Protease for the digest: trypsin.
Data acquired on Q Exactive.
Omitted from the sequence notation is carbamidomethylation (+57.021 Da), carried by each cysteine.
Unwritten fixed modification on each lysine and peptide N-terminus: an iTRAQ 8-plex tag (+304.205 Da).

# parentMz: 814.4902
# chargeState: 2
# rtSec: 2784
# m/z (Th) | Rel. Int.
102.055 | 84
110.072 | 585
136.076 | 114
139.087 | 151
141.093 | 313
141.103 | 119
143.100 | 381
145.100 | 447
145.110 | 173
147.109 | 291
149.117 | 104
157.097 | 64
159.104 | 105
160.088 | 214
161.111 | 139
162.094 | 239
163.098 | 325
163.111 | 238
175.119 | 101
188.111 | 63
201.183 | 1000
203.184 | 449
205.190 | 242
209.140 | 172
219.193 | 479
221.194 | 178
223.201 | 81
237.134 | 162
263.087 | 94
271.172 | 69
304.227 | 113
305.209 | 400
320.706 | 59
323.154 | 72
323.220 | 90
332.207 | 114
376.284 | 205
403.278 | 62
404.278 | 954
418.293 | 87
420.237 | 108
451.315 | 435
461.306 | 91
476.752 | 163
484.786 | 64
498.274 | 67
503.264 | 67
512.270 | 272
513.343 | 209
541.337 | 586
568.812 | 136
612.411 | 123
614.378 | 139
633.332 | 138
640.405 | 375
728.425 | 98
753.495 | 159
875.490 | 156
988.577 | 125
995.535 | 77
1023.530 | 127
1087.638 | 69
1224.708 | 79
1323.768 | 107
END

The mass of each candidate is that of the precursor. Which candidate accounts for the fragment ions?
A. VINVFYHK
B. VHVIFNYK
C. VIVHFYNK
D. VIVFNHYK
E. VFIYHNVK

B. How many b and y ions does each candidate match? 3 for A, 11 for B, 6 for C, 4 for D and 3 for E.

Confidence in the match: high, 99%
Matched peaks:
| m/z | ion |
|---|---|
| 451.315 | y1 |
| 614.378 | y2 |
| 728.425 | y3 |
| 875.490 | y4 |
| 988.577 | y5 |
| 1087.638 | y6 |
| 1224.708 | y7 |
| 404.278 | b1 |
| 541.337 | b2 |
| 640.405 | b3 |
| 753.495 | b4 |
| 376.284 | a1 |
| 513.343 | a2 |
| 612.411 | a3 |
| 110.072 | imm(H) |
| 136.076 | imm(Y) |
| 305.209 | tag ion |